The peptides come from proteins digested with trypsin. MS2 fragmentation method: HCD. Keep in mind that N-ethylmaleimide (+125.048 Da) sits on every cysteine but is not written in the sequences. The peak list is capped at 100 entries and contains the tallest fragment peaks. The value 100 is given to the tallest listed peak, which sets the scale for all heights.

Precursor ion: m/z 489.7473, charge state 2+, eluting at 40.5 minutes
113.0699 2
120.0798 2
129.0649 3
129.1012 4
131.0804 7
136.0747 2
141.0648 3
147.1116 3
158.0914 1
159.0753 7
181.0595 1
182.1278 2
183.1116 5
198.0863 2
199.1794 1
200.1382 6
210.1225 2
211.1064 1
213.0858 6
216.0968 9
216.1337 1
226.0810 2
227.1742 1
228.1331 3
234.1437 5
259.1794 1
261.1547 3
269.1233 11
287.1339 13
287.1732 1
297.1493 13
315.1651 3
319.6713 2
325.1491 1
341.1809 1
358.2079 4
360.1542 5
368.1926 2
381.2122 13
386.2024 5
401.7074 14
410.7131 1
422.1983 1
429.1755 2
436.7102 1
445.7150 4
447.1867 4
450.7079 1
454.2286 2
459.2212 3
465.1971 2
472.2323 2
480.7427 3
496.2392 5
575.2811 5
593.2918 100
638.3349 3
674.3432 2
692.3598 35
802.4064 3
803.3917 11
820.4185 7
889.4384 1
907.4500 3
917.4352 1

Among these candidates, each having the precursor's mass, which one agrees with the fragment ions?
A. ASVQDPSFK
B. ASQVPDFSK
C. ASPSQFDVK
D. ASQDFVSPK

Select B (ASQVPDFSK). Per candidate, the matched b and y ions number 10 for A, 14 for B, 6 for C and 8 for D.

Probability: 0.99
Peak annotations:
147.1116: y1
234.1437: y2
381.2122: y3
496.2392: y4
593.2918: y5
297.1493: y5++
692.3598: y6
820.4185: y7
410.7131: y7++
907.4500: y8
454.2286: y8++
159.0753: b2
287.1339: b3
386.2024: b4
129.1012: y1-H2O
216.1337: y2-H2O
575.2811: y5-H2O
674.3432: y6-H2O
802.4064: y7-H2O
803.3917: y7-NH3
401.7074: y7-H2O++
889.4384: y8-H2O
445.7150: y8-NH3++
141.0648: b2-H2O
269.1233: b3-H2O
368.1926: b4-H2O
131.0804: a2
358.2079: a4
480.7427: prec-H2O++
198.0863: internal-SQ-H2O
200.1382: internal-QV-CO
213.0858: internal-PD
216.0968: internal-SQ
228.1331: internal-QV
315.1651: internal-SQV
360.1542: internal-PDF
447.1867: internal-PDFS
459.2212: internal-VPDF
120.0798: imm F